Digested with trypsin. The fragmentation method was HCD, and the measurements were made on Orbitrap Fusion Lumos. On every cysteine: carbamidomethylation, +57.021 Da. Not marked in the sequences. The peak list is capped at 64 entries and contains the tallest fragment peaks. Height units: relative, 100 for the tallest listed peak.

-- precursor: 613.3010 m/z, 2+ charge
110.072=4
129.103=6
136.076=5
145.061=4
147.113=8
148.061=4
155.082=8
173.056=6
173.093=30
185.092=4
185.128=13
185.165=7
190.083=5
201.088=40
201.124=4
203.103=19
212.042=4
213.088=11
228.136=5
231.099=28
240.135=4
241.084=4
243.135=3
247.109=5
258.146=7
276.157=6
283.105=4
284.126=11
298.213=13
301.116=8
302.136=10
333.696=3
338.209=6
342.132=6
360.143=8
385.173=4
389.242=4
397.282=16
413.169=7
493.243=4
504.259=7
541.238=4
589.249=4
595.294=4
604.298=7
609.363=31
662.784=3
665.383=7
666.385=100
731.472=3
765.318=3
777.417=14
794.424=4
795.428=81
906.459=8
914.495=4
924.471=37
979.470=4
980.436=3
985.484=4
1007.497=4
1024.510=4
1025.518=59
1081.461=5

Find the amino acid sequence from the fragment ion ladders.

The precursor, m/z 613.3010 with charge state 2+, has neutral mass 1224.587 Da.

y ions read from the C-terminal end; the starting point is water plus a proton (19.018):
y1 185.128: +166.110 = R(+10.01)
y2 298.213: +113.085 = L/I
y3 397.282: +99.069 = V
y5 609.363: +212.081 = a gap consistent with D + P
y6 666.385: +57.022 = G
y7 795.428: +129.043 = E
y8 924.471: +129.043 = E
y9 1025.518: +101.047 = T
Remaining mass between the last y ion and MH+: 200.08 = a gap consistent with A + E

b-ion series, N-terminus onward, starting at 1.007 (a proton):
b2 201.088: +200.081 = a gap consistent with A + E
b3 302.136: +101.048 = T

These steps get as far as (200.081 Da)TEEG(212.081 Da)VLR[Label:13C(6)15N(4)], leaving the gaps open. Mass does not tell L from I, so L stands for either.

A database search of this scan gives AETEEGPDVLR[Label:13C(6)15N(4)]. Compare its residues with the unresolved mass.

200.081: AE, 200.080 by calculation
212.081: PD, 212.080 by calculation
Calculated mass 1224.586 Da; observed 1224.587 Da.

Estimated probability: 0.99
Annotated peaks:
m/z 155.082: internal GP
m/z 173.093: a2
m/z 185.092: internal PD-28
m/z 185.128: y1
m/z 201.088: b2
m/z 203.103: internal ET-28
m/z 213.088: internal PD
m/z 231.099: internal ET
m/z 284.126: b3-18
m/z 298.213: y2
m/z 302.136: b3
m/z 333.696: y6(2+)
m/z 342.132: internal ETE-18
m/z 360.143: internal ETE
m/z 397.282: y3
m/z 413.169: b4-18
m/z 504.259: y9-18(2+)
m/z 604.298: precursor-18(2+)
m/z 609.363: y5
m/z 666.385: y6
m/z 777.417: y7-18
m/z 795.428: y7
m/z 906.459: y8-18
m/z 924.471: y8
m/z 1025.518: y9